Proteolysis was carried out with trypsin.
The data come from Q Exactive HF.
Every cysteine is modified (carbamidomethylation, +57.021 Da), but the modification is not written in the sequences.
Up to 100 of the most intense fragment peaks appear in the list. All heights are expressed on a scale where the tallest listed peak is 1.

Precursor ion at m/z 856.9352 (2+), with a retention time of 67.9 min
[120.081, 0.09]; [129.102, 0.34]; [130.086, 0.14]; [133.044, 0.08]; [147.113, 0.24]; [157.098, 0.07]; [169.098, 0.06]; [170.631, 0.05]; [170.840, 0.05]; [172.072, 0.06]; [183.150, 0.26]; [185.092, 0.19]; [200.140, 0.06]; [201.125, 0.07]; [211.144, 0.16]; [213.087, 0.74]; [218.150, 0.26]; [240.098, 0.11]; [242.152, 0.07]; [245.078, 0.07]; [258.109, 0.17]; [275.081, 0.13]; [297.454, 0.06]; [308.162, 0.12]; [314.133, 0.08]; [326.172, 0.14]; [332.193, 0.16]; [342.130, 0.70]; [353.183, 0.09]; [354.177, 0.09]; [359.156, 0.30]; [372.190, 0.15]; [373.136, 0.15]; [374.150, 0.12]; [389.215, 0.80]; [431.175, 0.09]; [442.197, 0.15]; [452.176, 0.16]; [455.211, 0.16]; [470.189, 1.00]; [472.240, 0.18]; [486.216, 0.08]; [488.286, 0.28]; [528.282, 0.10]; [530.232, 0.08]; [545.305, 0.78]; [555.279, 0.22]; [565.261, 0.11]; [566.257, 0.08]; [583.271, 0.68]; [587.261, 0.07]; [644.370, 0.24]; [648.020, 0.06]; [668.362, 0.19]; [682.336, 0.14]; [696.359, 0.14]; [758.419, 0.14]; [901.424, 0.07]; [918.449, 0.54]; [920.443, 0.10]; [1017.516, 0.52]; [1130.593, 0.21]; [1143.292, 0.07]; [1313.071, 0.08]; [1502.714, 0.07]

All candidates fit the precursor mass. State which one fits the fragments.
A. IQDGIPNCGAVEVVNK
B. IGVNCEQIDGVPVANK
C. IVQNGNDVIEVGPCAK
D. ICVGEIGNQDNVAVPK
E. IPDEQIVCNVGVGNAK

Candidate E.

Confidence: 99%
Peaks accounted for:
  470.189 internal PDEQ
  389.215 y_4
  545.305 y_6
  213.087 internal PD
  342.130 internal PDE
  583.271 b_5
  918.449 y_9
  1017.516 y_10
  129.102 y_1-H2O
  488.286 y_5
  183.150 a_2
  218.150 y_2
  644.370 y_7
  147.113 y_1
  555.279 a_5
  1130.593 y_11
  668.362 a_6
  185.092 internal PD-CO
  258.109 internal EQ
  455.211 b_4
  211.144 b_2
  332.193 y_3
  373.136 internal DEQ
  372.190 y_4-NH3
  696.359 b_6
  130.086 y_1-NH3
  326.172 b_3
  758.419 y_8
  682.336 internal PDEQIV
  275.081 internal CN
  374.150 internal VCN
  308.162 b_3-H2O
  565.261 b_5-H2O
  240.098 internal EQ-H2O
  528.282 y_6-NH3
  486.216 internal DEQI
  133.044 imm. C(cam)
  242.152 internal QI
  901.424 y_9-NH3
  157.098 internal VG
  1502.714 y_14
  245.078 internal DE
  201.125 y_2-NH3
  200.140 y_2-H2O
  172.072 internal GN